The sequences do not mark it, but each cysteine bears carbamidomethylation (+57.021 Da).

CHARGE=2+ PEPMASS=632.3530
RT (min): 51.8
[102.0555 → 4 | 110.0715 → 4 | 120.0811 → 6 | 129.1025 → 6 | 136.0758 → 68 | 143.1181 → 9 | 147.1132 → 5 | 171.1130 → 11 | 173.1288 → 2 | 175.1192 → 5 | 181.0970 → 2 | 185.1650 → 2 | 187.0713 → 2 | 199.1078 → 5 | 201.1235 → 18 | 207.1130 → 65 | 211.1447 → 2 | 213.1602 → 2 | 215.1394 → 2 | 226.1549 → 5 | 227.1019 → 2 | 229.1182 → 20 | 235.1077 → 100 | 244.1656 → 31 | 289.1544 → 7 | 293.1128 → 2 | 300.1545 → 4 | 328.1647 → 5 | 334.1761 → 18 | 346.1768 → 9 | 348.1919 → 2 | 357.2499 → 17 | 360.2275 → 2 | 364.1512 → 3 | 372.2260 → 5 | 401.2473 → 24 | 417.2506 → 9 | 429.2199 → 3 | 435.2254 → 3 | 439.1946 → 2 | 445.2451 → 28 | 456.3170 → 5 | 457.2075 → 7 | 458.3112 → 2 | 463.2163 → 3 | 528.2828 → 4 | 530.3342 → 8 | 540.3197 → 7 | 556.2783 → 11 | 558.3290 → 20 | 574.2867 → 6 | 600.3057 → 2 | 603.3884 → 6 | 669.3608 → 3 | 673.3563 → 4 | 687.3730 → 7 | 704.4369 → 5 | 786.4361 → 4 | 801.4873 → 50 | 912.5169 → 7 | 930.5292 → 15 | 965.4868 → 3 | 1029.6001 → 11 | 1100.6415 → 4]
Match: YAVEPTFVLPK
Certainty: very high, 99%
Chemical formula: C62H94N12O16 | Bonds covered: 10 of 10 | Protein: CHAD domain-containing protein (FRAAL0601, Q0RT28)
Interpreted peaks: {"y1": 147.1132, "y2": 244.1656, "y3": 357.2499, "y4": 456.3170, "y5": 603.3884, "y6": 704.4369, "y7": 801.4873, "y7++": 401.2473, "y8": 930.5292, "y9": 1029.6001, "y10": 1100.6415, "b2": 235.1077, "b3": 334.1761, "b4": 463.2163, "y1-H2O": 129.1025, "y2-H2O": 226.1549, "y8-H2O": 912.5169, "a2": 207.1130, "a4": 435.2254, "internal AV-CO": 143.1181, "internal AV": 171.1130, "internal PT-H2O": 181.0970, "internal VL-CO": 185.1650, "internal PT": 199.1078, "internal VE-CO": 201.1235, "internal LP": 211.1447, "internal VL": 213.1602, "internal EP": 227.1019, "internal VE": 229.1182, "internal AVE": 300.1545, "internal PTF-H2O": 328.1647, "internal PTF": 346.1768, "internal TFV": 348.1919, "internal FVL": 360.2275, "internal PTFV": 445.2451, "internal PTFVL": 558.3290, "imm E": 102.0555, "imm F": 120.0811, "imm Y": 136.0758}

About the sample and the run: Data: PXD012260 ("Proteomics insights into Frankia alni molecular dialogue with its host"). Organism(s): Frankia alni ACN14a. Sample details: strain: ACN14a. The protein sample was treated with trypsin for digestion. Acquisition instrument: Q Exactive.